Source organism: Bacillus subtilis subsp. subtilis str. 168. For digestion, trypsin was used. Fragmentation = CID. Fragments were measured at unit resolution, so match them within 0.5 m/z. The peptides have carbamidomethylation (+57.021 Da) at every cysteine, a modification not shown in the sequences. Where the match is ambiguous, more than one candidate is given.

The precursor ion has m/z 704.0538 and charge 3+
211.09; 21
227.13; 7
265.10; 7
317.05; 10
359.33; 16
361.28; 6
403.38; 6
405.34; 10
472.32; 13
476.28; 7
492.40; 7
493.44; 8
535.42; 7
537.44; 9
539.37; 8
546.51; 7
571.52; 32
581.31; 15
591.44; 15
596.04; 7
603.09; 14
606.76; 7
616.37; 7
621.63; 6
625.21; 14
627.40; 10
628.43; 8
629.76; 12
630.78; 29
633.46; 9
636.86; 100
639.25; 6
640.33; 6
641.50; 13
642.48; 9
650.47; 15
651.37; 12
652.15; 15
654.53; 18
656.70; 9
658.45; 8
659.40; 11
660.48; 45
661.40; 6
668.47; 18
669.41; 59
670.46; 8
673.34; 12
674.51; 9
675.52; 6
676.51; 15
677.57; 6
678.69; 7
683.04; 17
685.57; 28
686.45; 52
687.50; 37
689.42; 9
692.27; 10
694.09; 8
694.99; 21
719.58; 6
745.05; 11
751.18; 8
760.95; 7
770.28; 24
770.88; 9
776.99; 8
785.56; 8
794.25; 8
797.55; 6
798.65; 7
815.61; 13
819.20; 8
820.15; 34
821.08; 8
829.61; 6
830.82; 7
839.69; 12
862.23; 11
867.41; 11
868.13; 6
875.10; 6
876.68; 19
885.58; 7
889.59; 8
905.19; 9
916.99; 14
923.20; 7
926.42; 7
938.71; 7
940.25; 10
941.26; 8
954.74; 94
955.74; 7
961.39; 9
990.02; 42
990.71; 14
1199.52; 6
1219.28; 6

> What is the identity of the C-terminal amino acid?
L/I (leucine or isoleucine).

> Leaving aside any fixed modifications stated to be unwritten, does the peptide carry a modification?
No modifications to list.

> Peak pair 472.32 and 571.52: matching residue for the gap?
The match is valine (V): gap 99.20, residue mass 99.07.

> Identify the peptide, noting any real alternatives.
VAAVEAEGDAQTGINIVLRAL
Estimated confidence: 98%

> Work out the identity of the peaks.
- y3, 359.33
- y4, 472.32
- y10²⁺, 535.42
- y5, 571.52
- b14²⁺, 656.70
- y13²⁺, 692.27
- b16²⁺, 770.28
- y15²⁺, 785.56
- y7, 798.65
- b17²⁺, 820.15
- b18²⁺ or y17-H2O²⁺, 876.68
- y17²⁺, 885.58
- b19²⁺, 954.74
- b20²⁺, 990.02
- b13, 1199.52

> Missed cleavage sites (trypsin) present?
1 in total, after R19.

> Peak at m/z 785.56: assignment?
It is y15²⁺ at m/z 785.56: the last 15 residues (EGDAQTGINIVLRAL), charge 2+.

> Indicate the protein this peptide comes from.
Chaperonin GroEL (groEL, P28598), residues 424 to 444.